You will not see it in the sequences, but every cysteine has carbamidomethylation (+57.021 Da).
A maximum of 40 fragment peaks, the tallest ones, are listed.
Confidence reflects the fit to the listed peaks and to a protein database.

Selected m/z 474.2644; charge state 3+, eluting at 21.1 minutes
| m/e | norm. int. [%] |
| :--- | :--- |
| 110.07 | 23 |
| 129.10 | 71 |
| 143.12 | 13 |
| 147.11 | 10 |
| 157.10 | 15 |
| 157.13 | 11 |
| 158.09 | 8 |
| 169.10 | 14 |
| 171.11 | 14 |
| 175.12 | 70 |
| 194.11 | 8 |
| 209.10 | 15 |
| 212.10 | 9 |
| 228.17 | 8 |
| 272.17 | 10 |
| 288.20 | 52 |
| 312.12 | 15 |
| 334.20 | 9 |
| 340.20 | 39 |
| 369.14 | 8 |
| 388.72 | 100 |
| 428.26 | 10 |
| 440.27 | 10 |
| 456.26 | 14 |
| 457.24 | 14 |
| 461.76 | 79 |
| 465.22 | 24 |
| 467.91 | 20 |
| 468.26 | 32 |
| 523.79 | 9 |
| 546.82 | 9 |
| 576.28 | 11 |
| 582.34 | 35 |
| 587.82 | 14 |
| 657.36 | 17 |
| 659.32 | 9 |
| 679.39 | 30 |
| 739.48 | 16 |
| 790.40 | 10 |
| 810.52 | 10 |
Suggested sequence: QEAGLPASPAARPR
Match probability: 0.85
Modified residues: none; Molecular formula: C60H101N21O19; Error: +9.2 ppm; Matched intensity: 31%; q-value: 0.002; Source protein: carbonic anhydrase (FRAAL1222, Q0RRD7); Location: 53-66; Order not shown by the fragments: Q1-E2, G4-L5, P6-S8, P9-R12
Peak identities: 158.09 (y1-NH3) | 175.12 (y1) | 272.17 (y2) | 312.12 (b3-NH3) | 334.20 (y6 2+) | 369.14 (b4-NH3) | 461.76 (y9 2+) | 468.26 (parent-H2O 3+) | 546.82 (y11 2+) | 582.34 (y12 2+)

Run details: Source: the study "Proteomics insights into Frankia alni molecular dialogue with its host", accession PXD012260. organism=Frankia alni ACN14a. Recorded for this sample: strain: ACN14a. Protein cleavage by trypsin. Which instrument? Q Exactive.